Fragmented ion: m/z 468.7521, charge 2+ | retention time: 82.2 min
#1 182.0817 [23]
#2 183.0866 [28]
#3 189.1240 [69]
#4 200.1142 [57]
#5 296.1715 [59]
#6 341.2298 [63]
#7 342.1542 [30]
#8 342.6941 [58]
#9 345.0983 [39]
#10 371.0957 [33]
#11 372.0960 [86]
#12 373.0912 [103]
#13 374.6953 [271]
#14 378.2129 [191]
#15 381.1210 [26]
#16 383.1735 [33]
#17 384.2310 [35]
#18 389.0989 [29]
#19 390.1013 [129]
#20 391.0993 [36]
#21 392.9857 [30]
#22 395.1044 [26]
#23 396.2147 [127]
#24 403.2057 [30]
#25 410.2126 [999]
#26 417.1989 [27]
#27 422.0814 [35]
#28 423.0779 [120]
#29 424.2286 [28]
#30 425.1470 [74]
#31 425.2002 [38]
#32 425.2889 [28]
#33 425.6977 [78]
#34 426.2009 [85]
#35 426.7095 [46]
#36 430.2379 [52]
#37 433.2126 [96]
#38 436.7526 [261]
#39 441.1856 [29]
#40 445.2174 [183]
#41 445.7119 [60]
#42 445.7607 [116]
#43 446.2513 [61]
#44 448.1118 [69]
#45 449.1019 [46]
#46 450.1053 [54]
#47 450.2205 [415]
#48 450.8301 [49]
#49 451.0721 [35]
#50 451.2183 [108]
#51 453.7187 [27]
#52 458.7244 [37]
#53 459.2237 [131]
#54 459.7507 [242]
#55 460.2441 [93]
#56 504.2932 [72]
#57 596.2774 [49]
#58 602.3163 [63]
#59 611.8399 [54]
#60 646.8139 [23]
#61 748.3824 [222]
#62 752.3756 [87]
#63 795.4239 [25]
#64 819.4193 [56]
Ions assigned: 189.1240 [y2 +AV], 433.2126 [y4 +PM[Oxidation]], 596.2774 [y5 +Y], 752.3756 [y6 +R], 341.2298 [b3 +ALR], 504.2932 [b4 +Y], 748.3824 [b6 +PM[Oxidation]], 374.6953 [b6(2+)], 819.4193 [b7 +A], 410.2126 [b7(2+)], 436.7526 [prec-CH4SO(2+)], 459.7507 [prec-H2O(2+)], 460.2441 [prec-NH3(2+)]
Call: ALRYPM[Oxidation]AV (confidence 98%)
Chemical formula: C42H69N11O11S | Share of listed intensity explained: 43% | Bonds covered: 5 of 7 | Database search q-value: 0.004 | Protein match: Large ribosomal subunit protein eL36 (RPL36, Q9Y3U8) | Residues: 2-9 | Taxon: Homo sapiens | Measured neutral mass: 935.490 Da

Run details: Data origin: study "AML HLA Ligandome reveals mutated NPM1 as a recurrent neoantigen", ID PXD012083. Species: Homo sapiens. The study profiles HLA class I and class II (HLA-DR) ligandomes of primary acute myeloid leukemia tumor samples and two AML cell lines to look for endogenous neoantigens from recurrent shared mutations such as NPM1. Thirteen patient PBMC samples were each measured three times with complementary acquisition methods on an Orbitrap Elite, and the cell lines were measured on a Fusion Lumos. Conditions of this sample: material: peripheral blood mononuclear cells; clinical group: acute myeloid leukemia; extract: HLA-bound peptides (immunoprecipitation). Protease digestion: not performed. Acquired with CID fragmentation.